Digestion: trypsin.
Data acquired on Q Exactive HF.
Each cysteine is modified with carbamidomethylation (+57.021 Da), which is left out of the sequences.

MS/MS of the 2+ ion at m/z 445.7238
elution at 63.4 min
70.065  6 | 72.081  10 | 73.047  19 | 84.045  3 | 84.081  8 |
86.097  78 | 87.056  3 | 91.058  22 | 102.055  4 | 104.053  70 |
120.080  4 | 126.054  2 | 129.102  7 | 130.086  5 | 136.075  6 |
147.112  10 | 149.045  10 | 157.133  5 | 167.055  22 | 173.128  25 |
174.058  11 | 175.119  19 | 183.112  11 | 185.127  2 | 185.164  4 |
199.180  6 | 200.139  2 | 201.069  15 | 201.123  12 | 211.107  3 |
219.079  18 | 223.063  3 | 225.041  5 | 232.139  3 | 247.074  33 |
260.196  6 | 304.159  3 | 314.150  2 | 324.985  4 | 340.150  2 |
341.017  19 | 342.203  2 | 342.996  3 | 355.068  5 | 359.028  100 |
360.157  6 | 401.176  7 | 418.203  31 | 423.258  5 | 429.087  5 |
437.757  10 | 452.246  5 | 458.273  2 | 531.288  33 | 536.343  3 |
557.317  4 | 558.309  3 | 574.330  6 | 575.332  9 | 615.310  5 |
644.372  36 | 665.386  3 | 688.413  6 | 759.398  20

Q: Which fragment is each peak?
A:
ion	m/z
immonium E-H2O	84.045
immonium L/I	86.097
immonium N	87.056
immonium E	102.055
immonium M	104.053
y1+	175.119
a2+	219.079
b2+	247.074
y2+	304.159
internal-DLL	342.203
b3+	360.157
y3-NH3+	401.176
y3+	418.203
y4+	531.288
y5+	644.372
y6+	759.398

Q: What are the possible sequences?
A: MDLLNER, probability 0.99

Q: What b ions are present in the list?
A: b2 and b3.

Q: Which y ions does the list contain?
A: y1, y2, y3, y4, y5 and y6.

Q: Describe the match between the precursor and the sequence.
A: Taking 445.7237 as the calculated m/z, the error equals +0.3 ppm.